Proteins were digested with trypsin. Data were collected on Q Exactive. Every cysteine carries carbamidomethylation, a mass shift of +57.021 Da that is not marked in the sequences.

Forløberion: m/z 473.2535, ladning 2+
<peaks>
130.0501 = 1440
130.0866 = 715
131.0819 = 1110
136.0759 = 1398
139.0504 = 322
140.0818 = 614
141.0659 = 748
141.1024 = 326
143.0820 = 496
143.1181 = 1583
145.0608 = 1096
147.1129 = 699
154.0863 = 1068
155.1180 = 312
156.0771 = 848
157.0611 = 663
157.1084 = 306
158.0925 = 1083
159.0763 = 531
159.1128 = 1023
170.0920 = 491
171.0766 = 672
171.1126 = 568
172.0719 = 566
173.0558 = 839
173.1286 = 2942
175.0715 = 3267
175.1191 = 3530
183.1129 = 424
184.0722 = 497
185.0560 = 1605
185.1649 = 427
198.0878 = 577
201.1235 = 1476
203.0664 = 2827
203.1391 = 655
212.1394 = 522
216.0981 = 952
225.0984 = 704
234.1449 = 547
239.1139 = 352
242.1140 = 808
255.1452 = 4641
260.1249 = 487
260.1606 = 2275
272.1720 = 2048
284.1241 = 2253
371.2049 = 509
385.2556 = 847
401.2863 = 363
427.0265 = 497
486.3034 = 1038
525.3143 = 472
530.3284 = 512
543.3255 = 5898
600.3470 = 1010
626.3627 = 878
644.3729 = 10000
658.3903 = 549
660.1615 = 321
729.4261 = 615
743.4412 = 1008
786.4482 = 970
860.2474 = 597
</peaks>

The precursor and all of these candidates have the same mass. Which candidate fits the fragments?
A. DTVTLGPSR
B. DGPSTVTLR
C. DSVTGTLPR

Answer: C
For the b and y ions, the match counts are 2 for A, 2 for B and 8 for C.

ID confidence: very strong, 99%
Ion assignments:
TG-CO internal 131.0819
TG-H2O internal 141.0659
y1-H2O 157.1084
y1-NH3 158.0925
TG internal 159.0763
VT-CO internal 173.1286
a2 175.0715
y1 175.1191
VT-H2O internal 183.1129
b2-H2O 185.0560
VT internal 201.1235
b2 203.0664
TGT-H2O internal 242.1140
y2-NH3 255.1452
TGT internal 260.1249
y2 272.1720
b3-H2O 284.1241
y3 385.2556
y4 486.3034
y5-H2O 525.3143
y5 543.3255
y6-H2O 626.3627
y6 644.3729
y7 743.4412